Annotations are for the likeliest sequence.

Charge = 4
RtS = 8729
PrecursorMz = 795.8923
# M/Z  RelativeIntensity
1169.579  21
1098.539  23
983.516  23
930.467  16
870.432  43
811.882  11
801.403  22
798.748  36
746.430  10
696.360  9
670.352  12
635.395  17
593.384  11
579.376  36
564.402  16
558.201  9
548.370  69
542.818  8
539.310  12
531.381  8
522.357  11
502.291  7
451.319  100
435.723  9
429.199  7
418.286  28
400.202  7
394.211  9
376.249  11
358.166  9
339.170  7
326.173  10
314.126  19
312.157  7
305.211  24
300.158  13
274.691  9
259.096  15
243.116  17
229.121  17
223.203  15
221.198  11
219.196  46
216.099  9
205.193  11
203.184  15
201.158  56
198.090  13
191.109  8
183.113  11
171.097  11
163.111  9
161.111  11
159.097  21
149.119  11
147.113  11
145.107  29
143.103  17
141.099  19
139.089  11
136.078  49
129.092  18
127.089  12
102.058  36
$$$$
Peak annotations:
451.319: y1
548.370: y2
274.691: y2++
635.395: y3
539.310: b2
670.352: b3
870.432: b5
983.516: b6
1098.539: b7
1169.579: b8
746.430: y4-NH3
300.158: internal AID
429.199: internal EAID
136.078: immonium Y
305.211: whole tag
Peptide matches:
1. (itraq8)-SFMEAIDAIDNGINQYDTDQSPK(itraq8) (high, 90%)
Modified residues: an iTRAQ 8-plex tag on the N-terminus and an iTRAQ 8-plex tag on K23; Molecular formula: C123[13C]14H214N34[15N]2O48S; Calculated mass: 3179.5542 Da; Matched intensity: 36%; Cleavages seen: 9 of 22; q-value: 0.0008; Measured neutral mass: 3179.540 Da

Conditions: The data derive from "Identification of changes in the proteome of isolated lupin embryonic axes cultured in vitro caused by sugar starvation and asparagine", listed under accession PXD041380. Species in the dataset: Lupinus albus and Lupinus mutabilis. Recorded for this sample: material: embryonic axes; time: 96 h in vitro culture; medium: Heller medium. Protein cleavage by trypsin. Acquisition instrument: Q Exactive.